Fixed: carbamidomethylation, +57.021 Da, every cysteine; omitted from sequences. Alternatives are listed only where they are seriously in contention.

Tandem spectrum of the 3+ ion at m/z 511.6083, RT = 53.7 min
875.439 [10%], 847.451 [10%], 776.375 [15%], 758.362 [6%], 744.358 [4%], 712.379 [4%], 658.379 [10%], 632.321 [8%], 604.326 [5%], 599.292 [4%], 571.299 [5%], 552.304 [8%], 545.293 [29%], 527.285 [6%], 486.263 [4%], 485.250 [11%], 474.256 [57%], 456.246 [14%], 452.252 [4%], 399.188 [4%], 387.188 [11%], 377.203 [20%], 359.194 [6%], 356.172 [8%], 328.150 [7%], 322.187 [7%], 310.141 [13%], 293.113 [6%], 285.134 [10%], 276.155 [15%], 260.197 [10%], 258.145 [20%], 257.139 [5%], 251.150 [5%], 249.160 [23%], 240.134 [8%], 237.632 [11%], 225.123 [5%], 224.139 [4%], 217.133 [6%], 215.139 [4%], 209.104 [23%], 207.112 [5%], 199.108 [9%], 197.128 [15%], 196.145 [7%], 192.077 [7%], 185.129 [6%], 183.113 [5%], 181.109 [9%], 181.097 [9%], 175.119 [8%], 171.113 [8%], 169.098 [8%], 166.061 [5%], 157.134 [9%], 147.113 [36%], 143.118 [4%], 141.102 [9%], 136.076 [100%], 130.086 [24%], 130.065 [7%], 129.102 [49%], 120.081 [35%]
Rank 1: YIAHFSGVIAPTEK
Conf.: high
PTMs: none | Precursor error: -0.3 ppm | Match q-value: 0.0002 | Protein: Glycosyl transferase, group 1 family protein (TDE_2034, Q73L31) | Organism: Treponema denticola | Order not fixed by the main ion series: Y1-H4, S6-G7
Labelled peaks: 136.076: Imm-Y; 474.256: y4+; 129.102: y1-H2O+; 147.113: y1+; 120.081: Imm-F; 545.293: y5+; 130.086: y1-NH3+; 209.104: internal-AH; 249.160: a2+; 258.145: y2-H2O+; 377.203: y3+; 276.155: y2+; 776.375: b7+; 456.246: y4-H2O+; 310.141: internal-PTE-H2O; 485.250: b4+; 237.632: y4++; 658.379: y6+; 285.134: internal-HF; 875.439: b8+; 847.451: a8+; 157.134: internal-IA-CO; 181.109: internal-AH-CO; 181.097: internal-PT-H2O; 141.102: internal-AP-CO; 199.108: internal-PT; 356.172: internal-AHF; 169.098: internal-AP; 171.113: internal-PT-CO; 632.321: b5+; 322.187: internal-IAH; 328.150: internal-PTE; 527.285: y5-H2O+; 758.362: b7-H2O+; 185.129: internal-IA; 359.194: y3-H2O+; 257.139: internal-HF-CO; 604.326: a5+; 399.188: internal-APTE

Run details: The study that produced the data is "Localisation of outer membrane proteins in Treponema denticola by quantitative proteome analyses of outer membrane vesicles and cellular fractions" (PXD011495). The sample was prepared from Treponema denticola ATCC 35405. Protein cleavage by trypsin. Mass spectrometer used: Q Exactive.